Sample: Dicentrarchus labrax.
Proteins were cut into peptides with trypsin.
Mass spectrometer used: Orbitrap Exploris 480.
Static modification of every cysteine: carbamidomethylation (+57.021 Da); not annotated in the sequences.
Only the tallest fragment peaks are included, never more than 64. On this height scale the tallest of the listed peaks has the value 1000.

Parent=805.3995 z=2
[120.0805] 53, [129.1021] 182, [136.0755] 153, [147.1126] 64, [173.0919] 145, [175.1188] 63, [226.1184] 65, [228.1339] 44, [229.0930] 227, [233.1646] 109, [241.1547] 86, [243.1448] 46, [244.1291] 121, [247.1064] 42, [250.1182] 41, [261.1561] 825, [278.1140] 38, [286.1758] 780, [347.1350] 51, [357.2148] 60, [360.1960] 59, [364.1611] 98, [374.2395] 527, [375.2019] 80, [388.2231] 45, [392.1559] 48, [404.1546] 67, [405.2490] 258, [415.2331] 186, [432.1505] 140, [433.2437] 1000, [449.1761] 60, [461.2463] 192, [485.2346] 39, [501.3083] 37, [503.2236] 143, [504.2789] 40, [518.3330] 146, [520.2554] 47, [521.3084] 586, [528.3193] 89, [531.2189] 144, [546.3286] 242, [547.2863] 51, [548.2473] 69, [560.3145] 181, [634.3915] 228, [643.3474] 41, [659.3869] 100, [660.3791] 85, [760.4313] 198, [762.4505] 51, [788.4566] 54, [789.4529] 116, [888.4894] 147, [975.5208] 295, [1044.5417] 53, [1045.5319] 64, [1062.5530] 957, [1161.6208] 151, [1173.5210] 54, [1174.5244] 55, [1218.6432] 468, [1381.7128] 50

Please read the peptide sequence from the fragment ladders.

The precursor has m/z 805.3995 and charge 2+, which gives a neutral mass of 1608.784 Da.

y series, reading in from the C-terminus, initial value water plus a proton (19.018):
y1 175.1188: +156.1010 = R
y3 360.1960: +185.0772 = a gap that could be A + N, or G + Q
y4 461.2463: +101.0503 = T
y5 560.3145: +99.0682 = V
y6 659.3869: +99.0724 = V
y7 760.4313: +101.0444 = T
y8 888.4894: +128.0581 = Q
y9 975.5208: +87.0314 = S
y10 1062.5530: +87.0322 = S
y11 1161.6208: +99.0678 = V
y12 1218.6432: +57.0224 = G
y13 1381.7128: +163.0696 = Y
MH+ minus the last y ion: 228.08 = a gap that could be M + P, or N + N

From the N-terminus, the b series, with one proton (1.007) as its origin:
b? 229.0930: +228.0857 = a gap that could be M + P, or N + N
b? 392.1559: +163.0629 = Y
b? 449.1761: +57.0202 = G
b? 548.2473: +99.0712 = V

Result: [228.0857]YGVSSQTVVT[185.0772]R, incomplete where a mass is shown.

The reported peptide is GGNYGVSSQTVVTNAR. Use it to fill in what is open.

228.0857 = GGN (calculated 228.086)
185.0772 = NA (calculated 185.080)
Total: 1608.786 Da calculated, 1608.784 Da from the precursor.

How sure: secure, 99%
Fragment ions:
imm Y: 136.0755
y1: 175.1188
internal GVS-H2O: 226.1184
b3: 229.0930
internal GVS: 244.1291
y3: 360.1960
a4: 364.1611
b4: 392.1559
b5-NH3: 432.1505
b5: 449.1761
y4: 461.2463
b6-NH3: 531.2189
b6: 548.2473
y5: 560.3145
y6: 659.3869
y7: 760.4313
y8: 888.4894
y9: 975.5208
y10-H2O: 1044.5417
y10-NH3: 1045.5319
y10: 1062.5530
y11: 1161.6208
y12: 1218.6432
y13: 1381.7128